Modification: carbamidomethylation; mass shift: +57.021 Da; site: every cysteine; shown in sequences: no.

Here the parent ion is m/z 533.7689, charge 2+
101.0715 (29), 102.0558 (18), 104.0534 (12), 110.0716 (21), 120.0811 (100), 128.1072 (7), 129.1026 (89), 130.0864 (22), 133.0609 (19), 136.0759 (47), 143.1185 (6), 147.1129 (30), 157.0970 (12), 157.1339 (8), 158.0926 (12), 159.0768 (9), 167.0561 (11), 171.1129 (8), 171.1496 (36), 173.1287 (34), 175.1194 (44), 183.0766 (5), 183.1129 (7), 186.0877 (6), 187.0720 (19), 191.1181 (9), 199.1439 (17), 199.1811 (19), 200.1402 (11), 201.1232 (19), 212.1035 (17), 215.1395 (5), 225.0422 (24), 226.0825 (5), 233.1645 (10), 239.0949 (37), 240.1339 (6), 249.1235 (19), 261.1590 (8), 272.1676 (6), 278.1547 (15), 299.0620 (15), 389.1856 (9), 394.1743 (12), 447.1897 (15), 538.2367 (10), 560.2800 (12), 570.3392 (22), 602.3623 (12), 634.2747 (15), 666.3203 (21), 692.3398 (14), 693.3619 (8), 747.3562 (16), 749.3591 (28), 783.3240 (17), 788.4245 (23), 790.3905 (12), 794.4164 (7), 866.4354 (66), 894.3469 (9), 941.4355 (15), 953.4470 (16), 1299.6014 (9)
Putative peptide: IGFGGGAISCK
Confidence: 0.99
Mods: only the fixed ones | Elemental formula: C46H75N13O14S | Calculated mass: 1065.5277 Da | Mass error: -4.2 ppm | Share of listed intensity explained: 28% | Cleavages seen: 7 of 10 | From protein: DNA-directed RNA polymerase II, putative (Tb10.389.0120, Q388R6) | Taxon: Trypanosoma brucei | Precursor neutral mass: 1065.523 Da | Residues whose order the peaks leave open: G5-A7, S9-C10
Fragment annotation: 147.1129 = y1, 394.1743 = y3, 692.3398 = y7, 749.3591 = y8, 953.4470 = y10, 171.1129 = b2, 560.2800 = b7, 129.1026 = y1-H2O, 130.0864 = y1-NH3, 143.1185 = a2, 186.0877 = GGA internal, 120.0811 = immonium F

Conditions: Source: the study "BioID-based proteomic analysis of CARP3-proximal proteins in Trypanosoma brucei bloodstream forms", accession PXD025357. The sample was taken from Trypanosoma brucei. Digestion enzyme: trypsin. Tandem mass spectra were obtained on Q Exactive. Fragments with a clear isotope pattern were recalculated as singly charged ions.